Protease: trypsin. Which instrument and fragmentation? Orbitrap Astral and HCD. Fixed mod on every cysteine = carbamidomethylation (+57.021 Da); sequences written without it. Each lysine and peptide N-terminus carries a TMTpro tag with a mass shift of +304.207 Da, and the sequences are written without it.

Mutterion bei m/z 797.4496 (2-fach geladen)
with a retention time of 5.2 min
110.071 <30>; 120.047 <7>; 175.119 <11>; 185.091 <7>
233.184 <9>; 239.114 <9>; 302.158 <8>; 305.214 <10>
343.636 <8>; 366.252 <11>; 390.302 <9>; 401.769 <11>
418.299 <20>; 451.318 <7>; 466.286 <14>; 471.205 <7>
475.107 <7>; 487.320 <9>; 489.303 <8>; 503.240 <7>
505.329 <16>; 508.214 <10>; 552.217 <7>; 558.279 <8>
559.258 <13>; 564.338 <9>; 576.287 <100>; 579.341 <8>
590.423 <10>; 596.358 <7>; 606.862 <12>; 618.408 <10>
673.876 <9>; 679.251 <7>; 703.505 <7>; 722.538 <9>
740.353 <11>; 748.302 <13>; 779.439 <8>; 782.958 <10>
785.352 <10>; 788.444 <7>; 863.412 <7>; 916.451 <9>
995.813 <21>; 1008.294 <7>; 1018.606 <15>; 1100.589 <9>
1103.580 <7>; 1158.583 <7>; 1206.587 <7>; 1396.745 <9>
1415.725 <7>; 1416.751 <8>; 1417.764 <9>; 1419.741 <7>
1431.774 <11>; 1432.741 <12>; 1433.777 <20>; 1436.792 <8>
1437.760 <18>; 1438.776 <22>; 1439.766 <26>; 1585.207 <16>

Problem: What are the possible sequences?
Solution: LSIIATDHTYR
Posterior probability: 99%

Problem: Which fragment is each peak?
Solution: {"H immonium": 110.071, "y1": 175.119, "intact tag": 305.214, "a1": 390.302, "b1": 418.299, "b2-H2O": 487.320, "b2": 505.329, "y4-H2O": 558.279, "y4-NH3": 559.258, "y4": 576.287, "a3": 590.423, "b3": 618.408, "p-H2O^2+": 788.444, "y7": 863.412, "b7": 1018.606, "y10-H2O": 1158.583}

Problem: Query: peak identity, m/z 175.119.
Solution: The m/z 175.119 peak is y1, meaning the last residue (R), charge 1+.

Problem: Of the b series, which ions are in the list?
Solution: b1, b2, b3 and b7.

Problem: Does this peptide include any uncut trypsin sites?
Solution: Count: 0.

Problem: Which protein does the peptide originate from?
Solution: Collagen alpha-1(VI) chain (COL6A1, P12109), residues 200 to 210.